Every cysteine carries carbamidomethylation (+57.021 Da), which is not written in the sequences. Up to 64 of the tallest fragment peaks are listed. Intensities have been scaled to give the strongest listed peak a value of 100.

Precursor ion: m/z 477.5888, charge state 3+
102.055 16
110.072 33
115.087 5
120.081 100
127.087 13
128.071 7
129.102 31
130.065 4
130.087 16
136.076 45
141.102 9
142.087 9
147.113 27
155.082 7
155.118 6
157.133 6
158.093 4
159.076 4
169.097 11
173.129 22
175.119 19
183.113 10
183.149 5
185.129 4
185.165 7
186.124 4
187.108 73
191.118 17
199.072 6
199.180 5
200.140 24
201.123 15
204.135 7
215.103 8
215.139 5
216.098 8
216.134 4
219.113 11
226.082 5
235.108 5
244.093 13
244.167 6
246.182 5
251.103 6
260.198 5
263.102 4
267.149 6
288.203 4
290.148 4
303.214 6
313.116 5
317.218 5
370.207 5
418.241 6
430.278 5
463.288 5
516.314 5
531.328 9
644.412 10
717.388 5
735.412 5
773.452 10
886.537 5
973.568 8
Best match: DVNESLELLDRK, confident, 99%
Elemental formula: C60H103N17O23
Calculated mass: 1429.7413 Da
Mass error: +2.3 ppm
Matched intensity: 29%
Bond coverage: 9 of 11
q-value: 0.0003
Observed mass: 1429.745 Da
Peak identities:
102.06	E immonium
129.10	y1-H2O+
130.09	y1-NH3+
147.11	y1+
187.11	a2+
215.10	b2+
303.21	y2+
418.24	y3+
531.33	y4+
644.41	y5+
773.45	y6+
886.54	y7+
973.57	y8+

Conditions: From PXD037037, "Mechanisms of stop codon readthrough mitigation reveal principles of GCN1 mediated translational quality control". The study covers Caenorhabditis elegans and Homo sapiens. Protease for the digest: trypsin. Precursors were fragmented using HCD; instrument: Q Exactive HF.